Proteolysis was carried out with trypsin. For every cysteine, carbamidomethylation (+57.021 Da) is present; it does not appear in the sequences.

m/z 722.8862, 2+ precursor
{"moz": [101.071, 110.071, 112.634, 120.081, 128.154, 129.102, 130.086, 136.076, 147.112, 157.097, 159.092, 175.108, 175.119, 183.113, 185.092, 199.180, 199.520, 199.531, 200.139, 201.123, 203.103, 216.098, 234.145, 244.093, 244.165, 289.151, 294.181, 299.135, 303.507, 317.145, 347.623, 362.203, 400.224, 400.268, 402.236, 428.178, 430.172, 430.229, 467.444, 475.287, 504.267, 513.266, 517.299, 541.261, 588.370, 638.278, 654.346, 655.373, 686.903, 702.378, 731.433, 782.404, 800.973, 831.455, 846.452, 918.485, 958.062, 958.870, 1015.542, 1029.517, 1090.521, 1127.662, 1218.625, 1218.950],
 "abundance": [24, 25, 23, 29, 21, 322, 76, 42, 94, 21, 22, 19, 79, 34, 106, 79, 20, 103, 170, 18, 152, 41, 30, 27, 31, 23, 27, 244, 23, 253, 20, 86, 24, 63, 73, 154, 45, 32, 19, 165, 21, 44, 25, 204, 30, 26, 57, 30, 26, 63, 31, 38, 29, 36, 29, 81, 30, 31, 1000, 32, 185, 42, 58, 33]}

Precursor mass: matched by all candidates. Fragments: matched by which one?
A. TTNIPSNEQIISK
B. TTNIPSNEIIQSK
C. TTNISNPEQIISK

Selected: B, TTNIPSNEIIQSK. b and y ion matches: 9 for A, 11 for B and 7 for C.

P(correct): 99%
Ion assignments: y9 at 1015.542, y1-H2O at 129.102, b3 at 317.145, b3-H2O at 299.135, int(PSNEI) at 541.261, y4 at 475.287, int(PSNE) at 428.178, b2 at 203.103, b2-H2O at 185.092, y1 at 147.112, y3 at 362.203, y8 at 918.485, y1-NH3 at 130.086, a4 at 402.236, int(PSNEII) at 654.346, int(TN) at 216.098, y7 at 831.455, b4 at 430.229, y2 at 234.145, y5 at 588.370, int(NE) at 244.093, immonium Q at 101.071, a3 at 289.151, a2 at 175.108